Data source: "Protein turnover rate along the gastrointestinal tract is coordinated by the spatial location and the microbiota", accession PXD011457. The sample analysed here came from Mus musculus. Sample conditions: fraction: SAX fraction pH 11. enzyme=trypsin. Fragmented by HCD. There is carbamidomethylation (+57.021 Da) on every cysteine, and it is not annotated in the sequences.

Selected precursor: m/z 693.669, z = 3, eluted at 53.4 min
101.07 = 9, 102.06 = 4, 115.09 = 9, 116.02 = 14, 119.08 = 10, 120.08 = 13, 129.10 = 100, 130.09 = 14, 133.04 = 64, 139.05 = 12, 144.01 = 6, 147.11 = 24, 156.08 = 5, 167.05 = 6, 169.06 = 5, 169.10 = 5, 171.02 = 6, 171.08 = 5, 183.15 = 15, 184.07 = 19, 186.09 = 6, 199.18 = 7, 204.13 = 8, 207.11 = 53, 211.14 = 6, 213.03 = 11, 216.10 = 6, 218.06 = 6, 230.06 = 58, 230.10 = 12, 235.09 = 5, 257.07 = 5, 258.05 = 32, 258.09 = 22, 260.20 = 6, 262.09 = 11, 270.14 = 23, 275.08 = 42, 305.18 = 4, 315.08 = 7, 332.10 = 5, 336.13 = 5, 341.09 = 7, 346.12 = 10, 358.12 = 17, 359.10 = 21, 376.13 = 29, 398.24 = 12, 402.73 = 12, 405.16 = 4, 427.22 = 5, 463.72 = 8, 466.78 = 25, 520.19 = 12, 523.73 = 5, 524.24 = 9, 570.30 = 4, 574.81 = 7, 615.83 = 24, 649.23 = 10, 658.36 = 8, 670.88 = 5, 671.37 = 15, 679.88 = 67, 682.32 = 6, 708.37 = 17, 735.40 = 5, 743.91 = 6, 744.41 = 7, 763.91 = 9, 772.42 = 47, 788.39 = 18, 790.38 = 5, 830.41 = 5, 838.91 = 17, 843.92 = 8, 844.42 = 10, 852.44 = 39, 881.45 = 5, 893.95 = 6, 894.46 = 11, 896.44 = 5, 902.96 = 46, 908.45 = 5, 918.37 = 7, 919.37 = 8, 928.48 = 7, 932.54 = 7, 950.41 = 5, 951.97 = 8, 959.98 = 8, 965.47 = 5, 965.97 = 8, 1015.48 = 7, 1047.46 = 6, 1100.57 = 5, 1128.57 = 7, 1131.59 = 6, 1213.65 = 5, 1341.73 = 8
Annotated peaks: {"y_1+ +K": 147.11, "y_2+ +G": 204.13, "y_3+ +T": 305.18, "y_8+": 932.54, "y_8++": 466.78, "y_10++ +TD": 574.81, "y_12++ +PI": 679.88, "y_13++ +Q": 743.91, "y_14++ +G": 772.42, "y_15++ +C": 852.44, "y_16++ +T": 902.96, "y_17++ +N": 959.98, "b_2+ +CN": 275.08, "b_3+ +T": 376.13, "y_1-H2O+": 129.10, "y_1-NH3+": 130.09, "y_10-NH3+": 1131.59, "y_12-NH3+": 1341.73, "y_12-H2O++": 670.88, "y_12-NH3++": 671.37, "y_13-NH3++": 735.40, "y_14-NH3++": 763.91, "y_15-NH3++": 843.92, "y_16-H2O++": 893.95, "y_16-NH3++": 894.46, "b_2-H2O+": 257.07, "b_2-NH3+": 258.05, "b_3-H2O+": 358.12, "b_3-NH3+": 359.10, "a_1+": 133.04, "int. PI-CO": 183.15, "int. GQ": 186.09, "int. PI": 211.14, "int. NT": 216.10, "int. CG": 218.06, "int. TC": 262.09, "int. CGQ": 346.12, "int. PITD": 427.22, "imm. Q": 101.07, "y_13++ isotope": 744.41, "y_15-NH3++ isotope": 844.42}
First choice: CNTCGQPITDRMLRATGK
Confidence: 99%
PTMs: only the fixed ones | Theoretical neutral mass: 2077.9819 Da | Intensity explained: 56% | Bonds covered: 11 of 17